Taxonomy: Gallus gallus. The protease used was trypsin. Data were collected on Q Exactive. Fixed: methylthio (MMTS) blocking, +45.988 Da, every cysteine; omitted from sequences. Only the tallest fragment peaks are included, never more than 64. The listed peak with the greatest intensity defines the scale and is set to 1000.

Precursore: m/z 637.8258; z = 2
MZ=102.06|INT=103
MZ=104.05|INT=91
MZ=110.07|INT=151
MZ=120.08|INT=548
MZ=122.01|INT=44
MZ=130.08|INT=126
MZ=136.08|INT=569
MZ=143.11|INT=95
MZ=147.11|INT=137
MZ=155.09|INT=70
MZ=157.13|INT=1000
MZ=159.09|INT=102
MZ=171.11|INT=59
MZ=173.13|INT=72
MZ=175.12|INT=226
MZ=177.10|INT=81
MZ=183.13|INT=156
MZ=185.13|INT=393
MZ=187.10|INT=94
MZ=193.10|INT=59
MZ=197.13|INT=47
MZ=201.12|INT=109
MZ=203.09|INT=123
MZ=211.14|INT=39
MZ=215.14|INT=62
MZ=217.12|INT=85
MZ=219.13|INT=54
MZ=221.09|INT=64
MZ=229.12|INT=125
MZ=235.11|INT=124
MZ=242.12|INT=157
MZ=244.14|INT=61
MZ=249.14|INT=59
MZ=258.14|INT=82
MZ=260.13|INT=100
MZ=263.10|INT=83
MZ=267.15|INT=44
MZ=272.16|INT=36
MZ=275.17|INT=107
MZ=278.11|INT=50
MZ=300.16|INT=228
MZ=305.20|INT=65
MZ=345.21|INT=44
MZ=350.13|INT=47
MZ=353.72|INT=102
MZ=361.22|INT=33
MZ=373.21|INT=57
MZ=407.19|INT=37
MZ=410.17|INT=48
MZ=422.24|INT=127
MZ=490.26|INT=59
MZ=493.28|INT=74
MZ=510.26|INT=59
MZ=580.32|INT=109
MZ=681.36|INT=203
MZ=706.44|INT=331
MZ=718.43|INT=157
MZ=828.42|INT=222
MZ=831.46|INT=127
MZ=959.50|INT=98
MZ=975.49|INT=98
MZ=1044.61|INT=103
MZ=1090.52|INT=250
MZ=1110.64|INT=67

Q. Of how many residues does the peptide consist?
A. 11 residues long.

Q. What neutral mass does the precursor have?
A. In daltons, 1273.637, from (m/z − 1.00728) × 2.

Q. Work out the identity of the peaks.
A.
y1 +K 147.11
y2 +Q 275.17
y3 +F 422.24
y4 +A 493.28
y5 +S 580.32
y6 +T 681.36
y7 +F 828.42
y8 +F 975.49
y9 +D 1090.52
b2 +AI 185.13
b3 +D 300.16
y2-17 258.14
a2 157.13
a3 272.16
int ID-28 201.12
int ID 229.12
int DF-28 235.11
int TSA 260.13
int DF 263.10
int FTSA 407.19
int DFF 410.17
imm(F) 120.08

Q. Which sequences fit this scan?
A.
  AIDFFTSAFQK: confident, 99%

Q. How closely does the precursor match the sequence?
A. Theoretical m/z = 637.8244, thus error = +2.2 ppm.

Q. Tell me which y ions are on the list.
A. y1, y2, y3, y4, y5, y6, y7, y8 and y9.